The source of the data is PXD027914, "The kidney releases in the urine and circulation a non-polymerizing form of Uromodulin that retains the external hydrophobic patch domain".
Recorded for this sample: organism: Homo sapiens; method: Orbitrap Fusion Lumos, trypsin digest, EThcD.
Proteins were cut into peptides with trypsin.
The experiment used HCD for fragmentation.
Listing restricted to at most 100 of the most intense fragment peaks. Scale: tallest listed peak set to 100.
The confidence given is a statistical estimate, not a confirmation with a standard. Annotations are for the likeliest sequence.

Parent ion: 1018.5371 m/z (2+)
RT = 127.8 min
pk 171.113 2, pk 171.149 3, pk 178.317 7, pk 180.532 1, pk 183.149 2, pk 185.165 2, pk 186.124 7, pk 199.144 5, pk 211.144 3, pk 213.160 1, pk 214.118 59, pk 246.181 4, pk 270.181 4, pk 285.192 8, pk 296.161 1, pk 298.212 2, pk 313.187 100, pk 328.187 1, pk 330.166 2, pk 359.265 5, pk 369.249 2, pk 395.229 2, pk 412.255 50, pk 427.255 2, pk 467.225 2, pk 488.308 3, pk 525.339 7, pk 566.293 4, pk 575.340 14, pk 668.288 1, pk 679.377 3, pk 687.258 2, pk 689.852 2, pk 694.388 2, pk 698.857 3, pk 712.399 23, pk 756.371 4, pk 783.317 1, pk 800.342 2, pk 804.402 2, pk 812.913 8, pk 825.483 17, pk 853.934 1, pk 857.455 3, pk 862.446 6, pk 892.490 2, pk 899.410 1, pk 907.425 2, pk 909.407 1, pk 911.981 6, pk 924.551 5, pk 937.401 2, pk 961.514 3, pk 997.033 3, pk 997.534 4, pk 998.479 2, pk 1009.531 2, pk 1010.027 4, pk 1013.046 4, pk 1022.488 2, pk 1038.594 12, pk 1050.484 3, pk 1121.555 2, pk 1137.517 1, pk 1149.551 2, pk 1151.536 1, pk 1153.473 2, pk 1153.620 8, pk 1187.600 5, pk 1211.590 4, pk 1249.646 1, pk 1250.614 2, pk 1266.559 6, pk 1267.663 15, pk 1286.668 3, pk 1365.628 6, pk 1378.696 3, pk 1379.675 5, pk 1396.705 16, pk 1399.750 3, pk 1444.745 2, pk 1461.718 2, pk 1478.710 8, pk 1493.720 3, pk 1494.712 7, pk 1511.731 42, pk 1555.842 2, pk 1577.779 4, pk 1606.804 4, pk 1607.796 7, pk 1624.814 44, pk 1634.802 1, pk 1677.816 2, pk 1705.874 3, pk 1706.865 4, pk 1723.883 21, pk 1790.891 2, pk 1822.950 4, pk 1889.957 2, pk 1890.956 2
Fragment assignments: {"y_2 +VK": 246.181, "y_3 +L": 359.265, "y_4 +E": 488.308, "y_5 +S": 575.340, "y_6 +H": 712.399, "y_7 +L": 825.483, "y_8 +V": 924.551, "y_9 +N": 1038.594, "y_10 +D": 1153.620, "y_11 +N": 1267.663, "y_12 +E": 1396.705, "y_12²⁺": 698.857, "y_13 +D": 1511.731, "y_13²⁺": 756.371, "y_14 +L": 1624.814, "y_14²⁺": 812.913, "y_15 +V": 1723.883, "y_15²⁺": 862.446, "y_16 +V": 1822.950, "y_16²⁺": 911.981, "y_17²⁺ +V": 961.514, "b_2 +[Carbamyl]-AV": 214.118, "b_3 +V": 313.187, "b_4 +V": 412.255, "b_5 +L": 525.339, "b_9": 998.479, "b_11 +NV": 1211.590, "b_15": 1677.816, "b_16 +L": 1790.891, "b_17 +V": 1889.957, "y_6-H2O": 694.388, "y_11-H2O": 1249.646, "y_12-H2O": 1378.696, "y_12-NH3": 1379.675, "y_12-H2O²⁺": 689.852, "y_13-H2O": 1493.720, "y_13-NH3": 1494.712, "y_14-H2O": 1606.804, "y_14-NH3": 1607.796, "y_14-NH3²⁺": 804.402, "y_15-H2O": 1705.874, "y_15-NH3": 1706.865, "y_15-NH3²⁺": 853.934, "a_2": 186.124, "a_3": 285.192, "precursor-H2O²⁺": 1009.531, "precursor-NH3²⁺": 1010.027, "internal VV-CO": 171.149, "internal VL-CO": 185.165, "internal VV": 199.144, "internal VL": 213.160, "internal VVV": 298.212, "internal VLD": 328.187, "internal SEL": 330.166, "internal VVLD": 427.255, "internal LHSE": 467.225, "b_17+i": 1890.956}
Assignment: [Carbamyl]-AVVVLDENDNVLHSELVK - 85%
Mods: carbamylation on the N-terminus | Matched intensity: 83% | Bonds covered: 17 of 17 | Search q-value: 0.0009 | Neutral mass: 2035.060 Da | Residues whose order the peaks leave open: none